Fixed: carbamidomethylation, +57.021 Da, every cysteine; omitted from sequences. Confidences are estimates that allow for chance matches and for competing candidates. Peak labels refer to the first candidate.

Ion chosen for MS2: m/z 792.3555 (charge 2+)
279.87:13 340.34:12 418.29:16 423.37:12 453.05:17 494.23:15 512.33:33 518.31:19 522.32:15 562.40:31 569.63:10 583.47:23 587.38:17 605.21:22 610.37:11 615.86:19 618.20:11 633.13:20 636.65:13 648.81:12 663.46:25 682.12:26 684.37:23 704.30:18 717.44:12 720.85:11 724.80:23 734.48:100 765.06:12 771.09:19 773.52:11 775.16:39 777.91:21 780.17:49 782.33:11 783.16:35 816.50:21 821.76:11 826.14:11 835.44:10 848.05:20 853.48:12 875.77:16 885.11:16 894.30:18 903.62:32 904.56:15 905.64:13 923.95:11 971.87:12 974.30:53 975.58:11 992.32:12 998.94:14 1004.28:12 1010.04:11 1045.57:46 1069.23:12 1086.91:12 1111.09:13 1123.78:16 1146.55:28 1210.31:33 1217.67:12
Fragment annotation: 418.29 y4, 562.40 y6 +GS, 633.13 y7 +A, 704.30 y8 +A, 775.16 y9 +A, 903.62 y10 +Q, 974.30 y11 +A, 1045.57 y12 +A, 1146.55 y13 +T, 1217.67 y14 +A, 610.37 b7, 512.33 b7-H3PO4, 782.33 b10-H3PO4, 853.48 b11-H3PO4, 783.16 precursor-H2O 2+, 904.56 y10 isotope
Matches:
  AS[Phospho]GAATAAQAAAGSAAEK, firm
Modifications: phosphorylation on S2; Elemental formula: C60H103N20O28P; Intensity explained: 32%; Bond coverage: 10 of 17

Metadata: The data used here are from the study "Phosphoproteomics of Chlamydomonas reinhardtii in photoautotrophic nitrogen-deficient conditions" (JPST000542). Sample details: organism: Chlamydomonas reinhardtii; material: cells; medium: photoautotrophic, nitrogen-deficient, air with 5% CO2. The protease here was trypsin. MS/MS acquired on LTQ Orbitrap. MS2 resolution: low (0.5 m/z tolerance).